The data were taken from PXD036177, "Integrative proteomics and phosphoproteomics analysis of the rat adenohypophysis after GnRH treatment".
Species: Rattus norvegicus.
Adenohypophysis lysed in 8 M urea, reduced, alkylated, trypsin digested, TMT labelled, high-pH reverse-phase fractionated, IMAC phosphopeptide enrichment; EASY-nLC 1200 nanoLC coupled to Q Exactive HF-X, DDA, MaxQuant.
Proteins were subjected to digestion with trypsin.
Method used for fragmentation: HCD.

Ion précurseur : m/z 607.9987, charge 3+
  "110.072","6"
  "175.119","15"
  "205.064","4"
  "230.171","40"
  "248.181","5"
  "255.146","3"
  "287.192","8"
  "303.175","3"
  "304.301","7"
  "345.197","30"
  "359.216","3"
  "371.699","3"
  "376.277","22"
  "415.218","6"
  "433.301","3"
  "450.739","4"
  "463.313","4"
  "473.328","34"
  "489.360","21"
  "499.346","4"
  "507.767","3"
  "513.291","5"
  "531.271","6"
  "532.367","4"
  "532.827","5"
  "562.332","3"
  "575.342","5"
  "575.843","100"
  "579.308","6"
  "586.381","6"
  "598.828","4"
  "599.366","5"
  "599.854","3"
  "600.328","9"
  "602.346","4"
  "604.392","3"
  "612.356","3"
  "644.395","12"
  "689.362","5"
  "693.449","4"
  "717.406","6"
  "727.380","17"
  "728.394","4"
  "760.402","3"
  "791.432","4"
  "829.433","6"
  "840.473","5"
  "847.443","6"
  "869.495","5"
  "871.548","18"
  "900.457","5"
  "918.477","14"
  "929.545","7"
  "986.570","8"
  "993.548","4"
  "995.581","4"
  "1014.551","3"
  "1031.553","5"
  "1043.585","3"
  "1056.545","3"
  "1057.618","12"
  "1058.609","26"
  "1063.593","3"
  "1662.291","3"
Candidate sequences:
1. (+229.16)-GDLSSASAIM(+15.99)GNPK(+229.16), 99%
Modifications: a TMT 6/10/11-plex tag on the N-terminus, oxidation on M10 and a TMT 6/10/11-plex tag on K14 | Chemical formula: C71[13C]8H134N18[15N]2O26S | Theoretical neutral mass: 1820.9708 Da | Error: +1.9 ppm | Explained intensity: 28% | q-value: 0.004 | Order not shown by the fragments: D2-S4, G11-N12
Fragment assignments:
  "110.072","6" <?>
  "175.119","15" <?>
  "205.064","4" <?>
  "230.171","40" <tag ion>
  "248.181","5" <?>
  "255.146","3" <?>
  "287.192","8" <b1+>
  "303.175","3" <?>
  "304.301","7" <?>
  "345.197","30" <?>
  "359.216","3" <?>
  "371.699","3" <?>
  "376.277","22" <y1+>
  "415.218","6" <?>
  "433.301","3" <?>
  "450.739","4" <?>
  "463.313","4" <?>
  "473.328","34" <y2+>
  "489.360","21" <?>
  "499.346","4" <?>
  "507.767","3" <?>
  "513.291","5" <?>
  "531.271","6" <?>
  "532.367","4" <?>
  "532.827","5" <?>
  "562.332","3" <?>
  "575.342","5" <?>
  "575.843","100" <?>
  "579.308","6" <?>
  "586.381","6" <?>
  "598.828","4" <?>
  "599.366","5" <?>
  "599.854","3" <?>
  "600.328","9" <?>
  "602.346","4" <b4+>
  "604.392","3" <?>
  "612.356","3" <?>
  "644.395","12" <y4+>
  "689.362","5" <b5+>
  "693.449","4" <?>
  "717.406","6" <?>
  "727.380","17" <?>
  "728.394","4" <?>
  "760.402","3" <b6+>
  "791.432","4" <y5+>
  "829.433","6" <b7-H2O+>
  "840.473","5" <?>
  "847.443","6" <b7+>
  "869.495","5" <?>
  "871.548","18" <?>
  "900.457","5" <b8-H2O+>
  "918.477","14" <b8+>
  "929.545","7" <?>
  "986.570","8" <?>
  "993.548","4" <?>
  "995.581","4" <?>
  "1014.551","3" <?>
  "1031.553","5" <b9+>
  "1043.585","3" <?>
  "1056.545","3" <?>
  "1057.618","12" <?>
  "1058.609","26" <?>
  "1063.593","3" <?>
  "1662.291","3" <?>